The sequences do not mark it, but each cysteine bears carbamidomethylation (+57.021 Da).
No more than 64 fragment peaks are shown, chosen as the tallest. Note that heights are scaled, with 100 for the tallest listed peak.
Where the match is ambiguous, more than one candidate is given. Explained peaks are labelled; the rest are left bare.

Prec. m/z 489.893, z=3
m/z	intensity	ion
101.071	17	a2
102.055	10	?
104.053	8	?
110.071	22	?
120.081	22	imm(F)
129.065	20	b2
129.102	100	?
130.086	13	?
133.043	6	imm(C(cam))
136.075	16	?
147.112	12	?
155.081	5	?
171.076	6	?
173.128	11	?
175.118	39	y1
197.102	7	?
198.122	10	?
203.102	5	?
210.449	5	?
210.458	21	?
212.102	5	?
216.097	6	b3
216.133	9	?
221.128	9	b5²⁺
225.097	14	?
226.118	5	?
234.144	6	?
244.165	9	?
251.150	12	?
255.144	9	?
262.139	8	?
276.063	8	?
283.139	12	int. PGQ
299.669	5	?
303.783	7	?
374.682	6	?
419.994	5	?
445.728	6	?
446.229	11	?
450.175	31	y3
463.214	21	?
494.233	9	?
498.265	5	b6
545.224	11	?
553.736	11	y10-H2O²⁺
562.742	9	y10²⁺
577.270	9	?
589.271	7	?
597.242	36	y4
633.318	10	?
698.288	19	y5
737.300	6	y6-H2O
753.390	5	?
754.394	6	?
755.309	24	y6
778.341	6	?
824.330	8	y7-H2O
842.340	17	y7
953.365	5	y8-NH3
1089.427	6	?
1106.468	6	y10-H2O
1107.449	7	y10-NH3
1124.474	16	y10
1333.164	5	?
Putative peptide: AGSKPGQSGTFCDR
Est. probability: 99%
Chemical formula: C59H94N20O22S
Bond coverage: 11 of 13
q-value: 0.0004
From protein: Dickkopf-related protein 3-like (LOC116298078, A0A6P8I128)
Residues: 93-106
Order taken from the database: A1-G2, C12-D13

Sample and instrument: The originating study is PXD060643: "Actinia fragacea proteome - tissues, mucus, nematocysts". The sample was sourced from Actinia fragacea. Sample conditions: extract: SDT buffer protein extract, trypsin digest. Protein digestion was performed with trypsin. Acquisition details: instrument Q Exactive HF, fragmentation HCD.